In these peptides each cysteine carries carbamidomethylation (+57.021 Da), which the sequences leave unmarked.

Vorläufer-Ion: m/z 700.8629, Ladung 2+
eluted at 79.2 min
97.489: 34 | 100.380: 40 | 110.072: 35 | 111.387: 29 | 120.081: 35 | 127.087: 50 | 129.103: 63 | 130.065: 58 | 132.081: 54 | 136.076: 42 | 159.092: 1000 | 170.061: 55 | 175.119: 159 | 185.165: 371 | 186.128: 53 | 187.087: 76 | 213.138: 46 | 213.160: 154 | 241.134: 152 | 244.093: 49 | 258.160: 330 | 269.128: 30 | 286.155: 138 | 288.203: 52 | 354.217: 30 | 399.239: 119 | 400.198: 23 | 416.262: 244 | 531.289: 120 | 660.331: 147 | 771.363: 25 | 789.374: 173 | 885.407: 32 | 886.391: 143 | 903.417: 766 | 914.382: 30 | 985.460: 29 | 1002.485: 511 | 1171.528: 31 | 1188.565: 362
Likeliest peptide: LVWVNEEDQIR (long shot) or LVWVNEEDQLR (long shot) or IVWVNEEDQLR (long shot)
I/L variants: identical fragment masses.
Precursor neutral mass: 1399.711 Da
Interpreted peaks (top candidate): {"imm. W": 159.092, "y1": 175.119, "a2": 185.165, "b2": 213.160, "internal-NE": 244.093, "internal-VW-CO": 258.160, "internal-VW": 286.155, "y2": 288.203, "b3": 399.239, "internal-WVN": 400.198, "y3": 416.262, "y4": 531.289, "y5": 660.331, "y6-H2O": 771.363, "y6": 789.374, "y7-H2O": 885.407, "y7-NH3": 886.391, "y7": 903.417, "b8": 985.460, "y8": 1002.485, "y9-NH3": 1171.528, "y9": 1188.565}

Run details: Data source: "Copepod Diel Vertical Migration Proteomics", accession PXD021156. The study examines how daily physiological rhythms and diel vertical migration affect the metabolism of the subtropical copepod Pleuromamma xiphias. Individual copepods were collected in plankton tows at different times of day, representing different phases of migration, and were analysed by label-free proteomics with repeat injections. Experimental condition: organism: Pleuromamma xiphias; material: whole body (single copepod); setting: open ocean, subtropical Atlantic, plankton tow. Protease for the digest: trypsin. Acquisition details: instrument Q Exactive, fragmentation HCD.